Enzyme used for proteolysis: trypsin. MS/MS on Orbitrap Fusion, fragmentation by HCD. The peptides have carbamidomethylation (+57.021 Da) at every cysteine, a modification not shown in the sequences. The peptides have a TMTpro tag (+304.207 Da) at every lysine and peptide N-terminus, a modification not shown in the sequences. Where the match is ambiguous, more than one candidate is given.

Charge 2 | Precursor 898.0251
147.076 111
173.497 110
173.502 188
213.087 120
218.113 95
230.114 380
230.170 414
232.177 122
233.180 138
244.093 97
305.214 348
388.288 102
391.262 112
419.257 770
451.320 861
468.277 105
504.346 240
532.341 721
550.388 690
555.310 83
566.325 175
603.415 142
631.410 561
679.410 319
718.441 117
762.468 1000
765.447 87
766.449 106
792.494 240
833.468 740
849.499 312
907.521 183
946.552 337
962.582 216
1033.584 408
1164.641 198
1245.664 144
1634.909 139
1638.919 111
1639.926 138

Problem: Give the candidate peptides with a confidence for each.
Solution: NLVSDLSPDVK
Confidence: very high

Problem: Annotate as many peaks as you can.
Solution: 451.320 = y1, 550.388 = y2, 762.468 = y4, 849.499 = y5, 962.582 = y6, 1164.641 = y8, 419.257 = b1, 532.341 = b2, 631.410 = b3, 718.441 = b4, 833.468 = b5, 946.552 = b6, 1033.584 = b7, 1245.664 = b9, 391.262 = a1, 504.346 = a2, 603.415 = a3, 213.087 = int(PD), 305.214 = intact tag

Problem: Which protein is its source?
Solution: Serpin family A member 4 (Serpina4, A0ABK0LIE8), residues 223 to 233.